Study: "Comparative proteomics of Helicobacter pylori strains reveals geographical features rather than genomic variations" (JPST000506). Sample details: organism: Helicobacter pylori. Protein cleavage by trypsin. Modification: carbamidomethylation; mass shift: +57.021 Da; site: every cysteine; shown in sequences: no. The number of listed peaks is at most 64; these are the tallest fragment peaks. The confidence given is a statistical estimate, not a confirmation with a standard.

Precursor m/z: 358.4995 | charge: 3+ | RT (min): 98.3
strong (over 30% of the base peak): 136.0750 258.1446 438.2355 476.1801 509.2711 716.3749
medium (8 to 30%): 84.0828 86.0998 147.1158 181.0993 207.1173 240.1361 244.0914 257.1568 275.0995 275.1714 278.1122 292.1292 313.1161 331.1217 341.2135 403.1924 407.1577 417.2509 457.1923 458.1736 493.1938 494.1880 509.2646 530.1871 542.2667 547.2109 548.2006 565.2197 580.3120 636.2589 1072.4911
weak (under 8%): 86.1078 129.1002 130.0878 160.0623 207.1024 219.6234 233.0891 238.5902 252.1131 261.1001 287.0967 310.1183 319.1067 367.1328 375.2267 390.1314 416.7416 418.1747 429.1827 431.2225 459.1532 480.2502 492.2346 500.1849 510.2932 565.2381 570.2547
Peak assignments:
m/z 130.0878: y1-NH3
m/z 136.0750: immonium Y
m/z 219.6234: y3 2+
m/z 244.0914: int NE
m/z 258.1446: y2-NH3
m/z 275.1714: y2
m/z 278.1122: b2
m/z 292.1292: int YQ
m/z 390.1314: b3-NH3
m/z 407.1577: b3
m/z 438.2355: y3
m/z 476.1801: b4-H2O
m/z 494.1880: b4
m/z 509.2711: y4
m/z 547.2109: b5-H2O
m/z 548.2006: b5-NH3
m/z 565.2197: b5
m/z 580.3120: y5
m/z 636.2589: b6
Ranking:
- YNESAAYQK | 99%
Calculated mass: 1072.4825 Da; Precursor mass error: -5.5 ppm; Matched intensity: 56%; Cleavages seen: 6 of 8; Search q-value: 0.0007; Organism: Helicobacter pylori; Residues whose order the peaks leave open: Y1-N2, Q8-K9